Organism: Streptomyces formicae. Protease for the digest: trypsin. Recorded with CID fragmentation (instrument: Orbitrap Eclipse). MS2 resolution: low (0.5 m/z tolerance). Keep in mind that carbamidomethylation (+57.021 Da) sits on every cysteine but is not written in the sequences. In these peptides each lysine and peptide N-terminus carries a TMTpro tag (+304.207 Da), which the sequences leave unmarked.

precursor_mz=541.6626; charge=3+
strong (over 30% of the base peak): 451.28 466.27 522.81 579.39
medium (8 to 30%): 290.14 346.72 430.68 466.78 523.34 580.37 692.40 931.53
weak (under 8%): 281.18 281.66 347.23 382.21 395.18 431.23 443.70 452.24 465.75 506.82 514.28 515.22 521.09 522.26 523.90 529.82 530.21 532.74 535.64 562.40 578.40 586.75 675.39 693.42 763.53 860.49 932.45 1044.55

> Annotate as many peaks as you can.
451.28 → y1 +K
579.39 → y2 +Q
290.14 → y2^2+
692.40 → y3 +I
346.72 → y3^2+
763.53 → y4 +A
382.21 → y4^2+
675.39 → b4
395.18 → b5^2+ +N
860.49 → b6 +A
430.68 → b6^2+
931.53 → b7 +A
466.27 → b7^2+
1044.55 → b8 +I
522.81 → b8^2+
586.75 → b9^2+ +Q
562.40 → y2-NH3
535.64 → p-H2O^3+
452.24 → y1 isotope
580.37 → y2 isotope
693.42 → y3 isotope
932.45 → b7 isotope

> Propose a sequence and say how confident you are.
IADANAAIQK
Estimated probability: 0.99

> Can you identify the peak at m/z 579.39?
The peak at m/z 579.39 is assigned to y2, which represents the last 2 residues (QK), charge 1+.